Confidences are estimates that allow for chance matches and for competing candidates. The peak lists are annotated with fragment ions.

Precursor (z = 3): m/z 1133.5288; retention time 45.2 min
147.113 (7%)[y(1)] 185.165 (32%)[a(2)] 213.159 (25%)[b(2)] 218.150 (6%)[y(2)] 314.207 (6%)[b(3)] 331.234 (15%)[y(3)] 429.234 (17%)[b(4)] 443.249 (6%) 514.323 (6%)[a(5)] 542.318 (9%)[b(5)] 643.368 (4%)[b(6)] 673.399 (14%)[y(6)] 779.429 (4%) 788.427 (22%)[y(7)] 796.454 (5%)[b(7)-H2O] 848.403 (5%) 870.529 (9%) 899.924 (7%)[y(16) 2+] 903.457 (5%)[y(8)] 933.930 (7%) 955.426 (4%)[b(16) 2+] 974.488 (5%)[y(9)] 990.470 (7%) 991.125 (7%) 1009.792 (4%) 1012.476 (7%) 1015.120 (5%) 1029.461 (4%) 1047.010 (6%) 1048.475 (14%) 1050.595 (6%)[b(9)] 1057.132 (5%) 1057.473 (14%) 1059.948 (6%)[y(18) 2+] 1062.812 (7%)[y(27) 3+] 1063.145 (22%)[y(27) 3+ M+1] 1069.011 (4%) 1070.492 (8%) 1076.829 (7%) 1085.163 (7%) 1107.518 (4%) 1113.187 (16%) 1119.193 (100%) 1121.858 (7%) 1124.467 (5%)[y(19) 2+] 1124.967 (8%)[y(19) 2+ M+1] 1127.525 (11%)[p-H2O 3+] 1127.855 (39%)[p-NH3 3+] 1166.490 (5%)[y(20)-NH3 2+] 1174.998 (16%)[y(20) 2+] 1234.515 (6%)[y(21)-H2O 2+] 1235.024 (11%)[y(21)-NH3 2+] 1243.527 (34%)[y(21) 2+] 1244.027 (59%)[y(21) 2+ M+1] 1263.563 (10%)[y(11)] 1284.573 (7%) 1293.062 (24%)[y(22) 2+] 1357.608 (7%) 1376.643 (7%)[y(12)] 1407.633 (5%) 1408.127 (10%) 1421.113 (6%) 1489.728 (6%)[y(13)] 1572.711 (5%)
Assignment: LVTDLTK[Carbamyl]VHTEC[Carbamidomethyl]C[Carbamidomethyl]HGDLLEC[Carbamidomethyl]ADDRADLAK (0.98)
Formula: C139H228N42O51S3; Calculated monoisotopic mass: 3397.5701 Da; Share of listed intensity explained: 61%; Backbone bonds with an ion: 21 of 28; Protein: Albumin (ALB, P02768); Residues: 258-286; Protein's organism: Homo sapiens; Observed mass: 3397.565 Da; Residues whose order the peaks leave open: L1-V2, H14-D16, E19-C20, R24-D26

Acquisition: The biological source of the sample is Homo sapiens. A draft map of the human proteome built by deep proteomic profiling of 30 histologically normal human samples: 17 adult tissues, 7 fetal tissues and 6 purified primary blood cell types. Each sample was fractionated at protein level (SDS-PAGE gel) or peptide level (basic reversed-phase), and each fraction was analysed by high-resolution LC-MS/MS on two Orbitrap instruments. Sample details: clinical group: histologically normal; time: adult; material: kidney; extract: SDS-PAGE gel protein fractionation; method: gel fractionation, LTQ Orbitrap Velos; fraction: 26. The peptides result from digestion with trypsin. Precursors were fragmented using HCD.